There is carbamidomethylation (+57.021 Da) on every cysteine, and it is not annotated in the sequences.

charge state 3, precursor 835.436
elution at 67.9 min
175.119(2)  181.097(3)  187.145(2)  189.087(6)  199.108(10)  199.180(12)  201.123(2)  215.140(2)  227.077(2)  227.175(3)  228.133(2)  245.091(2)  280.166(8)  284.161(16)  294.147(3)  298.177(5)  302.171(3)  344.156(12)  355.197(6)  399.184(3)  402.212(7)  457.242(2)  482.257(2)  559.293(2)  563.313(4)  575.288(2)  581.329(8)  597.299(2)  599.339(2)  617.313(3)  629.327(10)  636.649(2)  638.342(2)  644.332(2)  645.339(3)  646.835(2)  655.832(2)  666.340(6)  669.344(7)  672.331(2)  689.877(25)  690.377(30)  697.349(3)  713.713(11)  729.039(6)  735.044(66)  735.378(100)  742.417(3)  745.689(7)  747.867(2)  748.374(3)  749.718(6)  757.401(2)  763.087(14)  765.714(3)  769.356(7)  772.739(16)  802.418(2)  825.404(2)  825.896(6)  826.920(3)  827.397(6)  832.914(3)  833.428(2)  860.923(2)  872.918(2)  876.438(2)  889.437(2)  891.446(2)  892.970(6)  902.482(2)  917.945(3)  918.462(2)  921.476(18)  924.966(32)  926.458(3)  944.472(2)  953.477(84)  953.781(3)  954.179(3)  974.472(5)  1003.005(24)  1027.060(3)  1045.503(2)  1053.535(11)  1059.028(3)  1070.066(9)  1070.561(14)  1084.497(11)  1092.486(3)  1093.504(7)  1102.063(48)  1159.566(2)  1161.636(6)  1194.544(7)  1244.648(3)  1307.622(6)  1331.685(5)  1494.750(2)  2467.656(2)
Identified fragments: 294.147 [y2]; 1244.648 [y11]; 1331.685 [y12]; 666.340 [y12++]; 1494.750 [y13]; 747.867 [y13++]; 832.914 [y15++]; 876.438 [y16++]; 924.966 [y17++]; 953.477 [y18++]; 1003.005 [y19++]; 1053.535 [y20++]; 1102.063 [y21++]; 735.044 [y21+++]; 772.739 [y22+++]; 189.087 [b2]; 302.171 [b3]; 599.339 [b6]; 672.331 [y6-NH3]; 892.970 [y17-CH4SO++]; 921.476 [y18-CH4SO++]; 944.472 [y18-H2O++]; 1070.066 [y21-CH4SO++]; 284.161 [b3-H2O]; 482.257 [b5-H2O]; 581.329 [b6-H2O]; 638.342 [b7-H2O]; 280.166 [int. SLP-H2O]; 298.177 [int. SLP]; 355.197 [int. PTVG]; 735.378 [y21+++ isotope]; 748.374 [y13++ isotope]; 1070.561 [y21-CH4SO++ isotope]
Leading candidate: TSLPTVGPSGLYSPSTNRGPIQM[+15.9949]K, probability 99%
Elemental formula: C108H178N30O36S | Intensity explained: 61% | Cleavages seen: 12 of 23 | Source protein: Activating transcription factor 7-interacting protein 1 (ATF7IP, Q6VMQ6) | Protein positions: 887-910 | Protein's organism: Homo sapiens | Precursor neutral mass: 2503.286 Da | Order not fixed by the main ion series: T1-S2, G10-L11, P14-Q22, M23-K24

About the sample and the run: The analysed material came from Homo sapiens. Experimental condition: strain: U2OS; treatment: hydroxyurea; time: 2 h; extract: His10-SUMO-2 conjugate purification (denaturing). Digestion: trypsin. Peptides were fragmented with HCD.